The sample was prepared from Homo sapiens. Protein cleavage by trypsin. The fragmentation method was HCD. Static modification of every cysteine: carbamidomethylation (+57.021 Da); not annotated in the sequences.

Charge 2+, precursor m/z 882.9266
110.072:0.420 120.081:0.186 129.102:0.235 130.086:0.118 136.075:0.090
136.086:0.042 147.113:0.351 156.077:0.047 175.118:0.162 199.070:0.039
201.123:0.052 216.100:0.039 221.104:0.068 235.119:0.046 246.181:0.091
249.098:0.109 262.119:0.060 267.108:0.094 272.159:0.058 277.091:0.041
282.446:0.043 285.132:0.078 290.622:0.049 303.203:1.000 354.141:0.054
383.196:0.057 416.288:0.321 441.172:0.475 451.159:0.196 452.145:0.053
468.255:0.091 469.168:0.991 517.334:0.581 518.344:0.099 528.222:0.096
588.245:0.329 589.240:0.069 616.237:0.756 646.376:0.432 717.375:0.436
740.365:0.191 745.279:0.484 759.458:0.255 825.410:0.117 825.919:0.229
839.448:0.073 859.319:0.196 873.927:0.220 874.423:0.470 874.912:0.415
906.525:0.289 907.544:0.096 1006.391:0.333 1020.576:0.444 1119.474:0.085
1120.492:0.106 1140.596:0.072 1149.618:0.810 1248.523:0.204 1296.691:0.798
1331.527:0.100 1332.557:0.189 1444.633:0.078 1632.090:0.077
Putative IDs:
1) DSQ[+0.9840]HFENFLETIGVK, firm, 99%
Backbone bonds with an ion: 13 of 14
Protein: Cerebral cavernous malformations 2 protein (CCM2, Q9BSQ5)
Location: 361-375
Organism: Homo sapiens
Residues the ladder does not order: S2-Q3
Annotated peaks:
* 147.113 = y1
* 246.181 = y2
* 303.203 = y3
* 416.288 = y4
* 517.334 = y5
* 646.376 = y6
* 759.458 = y7
* 906.525 = y8
* 1020.576 = y9
* 1149.618 = y10
* 1296.691 = y11
* 717.375 = y12^2
* 825.410 = y14^2
* 469.168 = b4
* 616.237 = b5
* 745.279 = b6
* 859.319 = b7
* 1006.391 = b8
* 1119.474 = b9
* 1248.523 = b10
* 129.102 = y1-18
* 130.086 = y1-17
* 451.159 = b4-18
* 452.145 = b4-17
* 1444.633 = b12-18
* 441.172 = a4
* 588.245 = a5
* 873.927 = precursor-18^2
* 262.119 = internal-NF
* 267.108 = internal-Q[+0.9840]H
* 272.159 = internal-TIG
* 285.132 = internal-HF
* 354.141 = internal-SQ[+0.9840]H
* 528.222 = internal-HFEN
* 110.072 = H immonium
* 120.081 = F immonium
* 825.919 = y14^2 M+1